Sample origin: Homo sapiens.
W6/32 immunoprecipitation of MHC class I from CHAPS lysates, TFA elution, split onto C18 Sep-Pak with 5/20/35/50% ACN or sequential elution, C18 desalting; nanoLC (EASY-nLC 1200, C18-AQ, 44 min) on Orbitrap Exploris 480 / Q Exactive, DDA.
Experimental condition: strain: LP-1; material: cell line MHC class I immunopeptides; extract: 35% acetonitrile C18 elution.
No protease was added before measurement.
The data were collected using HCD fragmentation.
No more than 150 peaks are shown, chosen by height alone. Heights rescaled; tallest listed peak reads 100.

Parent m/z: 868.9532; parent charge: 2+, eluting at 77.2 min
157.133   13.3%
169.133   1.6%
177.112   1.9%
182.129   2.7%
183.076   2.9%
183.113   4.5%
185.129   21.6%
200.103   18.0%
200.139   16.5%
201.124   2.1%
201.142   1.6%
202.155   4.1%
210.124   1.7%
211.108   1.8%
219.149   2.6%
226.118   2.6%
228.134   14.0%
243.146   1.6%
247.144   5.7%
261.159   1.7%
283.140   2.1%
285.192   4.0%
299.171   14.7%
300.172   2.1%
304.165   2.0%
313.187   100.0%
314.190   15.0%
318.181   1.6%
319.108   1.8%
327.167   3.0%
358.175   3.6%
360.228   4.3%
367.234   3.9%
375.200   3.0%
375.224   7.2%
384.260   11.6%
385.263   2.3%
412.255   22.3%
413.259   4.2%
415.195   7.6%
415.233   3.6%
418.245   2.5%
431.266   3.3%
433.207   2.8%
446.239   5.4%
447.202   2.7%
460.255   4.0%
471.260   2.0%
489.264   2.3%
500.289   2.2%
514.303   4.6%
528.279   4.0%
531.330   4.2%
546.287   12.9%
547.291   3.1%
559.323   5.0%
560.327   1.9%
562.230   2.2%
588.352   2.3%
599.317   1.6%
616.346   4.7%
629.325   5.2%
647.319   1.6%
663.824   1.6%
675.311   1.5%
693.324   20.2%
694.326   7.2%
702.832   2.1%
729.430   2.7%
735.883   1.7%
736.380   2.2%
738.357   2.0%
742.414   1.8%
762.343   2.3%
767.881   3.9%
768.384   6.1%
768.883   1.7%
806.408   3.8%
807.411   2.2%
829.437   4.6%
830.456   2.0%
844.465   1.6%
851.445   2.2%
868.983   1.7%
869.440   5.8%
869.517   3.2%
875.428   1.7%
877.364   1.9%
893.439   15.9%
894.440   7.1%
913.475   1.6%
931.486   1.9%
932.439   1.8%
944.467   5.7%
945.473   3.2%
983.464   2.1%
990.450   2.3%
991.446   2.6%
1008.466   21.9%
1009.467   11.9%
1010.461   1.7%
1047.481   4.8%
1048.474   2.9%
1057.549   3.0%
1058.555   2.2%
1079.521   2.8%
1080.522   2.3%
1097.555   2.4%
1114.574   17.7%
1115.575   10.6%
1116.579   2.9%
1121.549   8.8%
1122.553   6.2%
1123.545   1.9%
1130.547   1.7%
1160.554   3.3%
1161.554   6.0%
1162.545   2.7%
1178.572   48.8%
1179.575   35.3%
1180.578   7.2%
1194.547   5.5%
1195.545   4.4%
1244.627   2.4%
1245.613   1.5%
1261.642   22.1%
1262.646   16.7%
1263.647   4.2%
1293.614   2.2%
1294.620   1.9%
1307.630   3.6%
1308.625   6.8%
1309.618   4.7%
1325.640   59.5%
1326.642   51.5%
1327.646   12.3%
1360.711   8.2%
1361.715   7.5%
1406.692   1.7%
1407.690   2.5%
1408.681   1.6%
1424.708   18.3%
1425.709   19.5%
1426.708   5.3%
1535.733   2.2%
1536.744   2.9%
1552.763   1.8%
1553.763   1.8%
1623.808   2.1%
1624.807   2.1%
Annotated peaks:
mz,ion
375.22,y3+
489.26,y4+
546.29,y5+
693.32,y6+
806.41,y7+
893.44,y8+
1008.47,y9+
1121.55,y10+
1178.57,y11+
1325.64,y12+
1424.71,y13+
1552.76,y14+
1623.81,y15+
185.13,b2+
313.19,b3+
412.26,b4+
559.32,b5+
616.35,b6+
729.43,b7+
931.49,b9+
471.26,y4-H2O+
528.28,y5-H2O+
629.33,y6-CH4SO+
675.31,y6-H2O+
742.41,y7-CH4SO+
829.44,y8-CH4SO+
875.43,y8-H2O+
944.47,y9-CH4SO+
990.45,y9-H2O+
991.45,y9-NH3+
1057.55,y10-CH4SO+
1114.57,y11-CH4SO+
1160.55,y11-H2O+
1161.55,y11-NH3+
1261.64,y12-CH4SO+
1307.63,y12-H2O+
1308.63,y12-NH3+
1360.71,y13-CH4SO+
1406.69,y13-H2O+
1407.69,y13-NH3+
1535.73,y14-NH3+
767.88,y14-H2O++
599.32,b6-NH3+
913.48,b9-H2O+
157.13,a2+
285.19,a3+
384.26,a4+
531.33,a5+
588.35,a6+
183.11,internal SI-H2O
200.10,internal AQ
200.14,internal QV-CO
201.12,internal SI
219.15,internal VF-CO
228.13,internal QV
243.15,internal NK
247.14,internal VF
299.17,internal AQV
304.17,internal VFG
318.18,internal FGL
319.11,internal M[Oxidation]GN
358.18,internal NKD
375.20,internal QVF
415.20,internal GNKD
433.21,internal FGLD
446.24,internal AQVF
447.20,internal M[Oxidation]GNK
201.14,internal QV-CO isotope
300.17,internal AQV isotope
314.19,b3+ isotope
385.26,a4+ isotope
413.26,b4+ isotope
547.29,y5+ isotope
560.33,b5+ isotope
694.33,y6+ isotope
768.38,y14-H2O++ isotope
768.88,y14-H2O++ 2nd isotope
807.41,y7+ isotope
894.44,y8+ isotope
945.47,y9-CH4SO+ isotope
1009.47,y9+ isotope
1058.56,y10-CH4SO+ isotope
1115.58,y11-CH4SO+ isotope
1116.58,y11-CH4SO+ 2nd isotope
1122.55,y10+ isotope
1179.58,y11+ isotope
1180.58,y11+ 2nd isotope
1262.65,y12-CH4SO+ isotope
1263.65,y12-CH4SO+ 2nd isotope
1309.62,y12-NH3+ isotope
1326.64,y12+ isotope
1327.65,y12+ 2nd isotope
1361.72,y13-CH4SO+ isotope
1425.71,y13+ isotope
1426.71,y13+ 2nd isotope
1536.74,y14-NH3+ isotope
1553.76,y14+ isotope
1624.81,y15+ isotope
Matches:
#1 IAQVFGLDSIM[Oxidation]GNKDL (highly likely, 90%)
PTMs: oxidation on M11
Molecular formula: C76H125N19O25S
Calculated mass: 1735.8815 Da
Bond coverage: 13 of 15
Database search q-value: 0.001
Source protein: Solute carrier family 2, facilitated glucose transporter member 1 (SLC2A1, P11166)
Position in protein: 170-185
Species: Homo sapiens
Order not shown by the fragments: K14-L16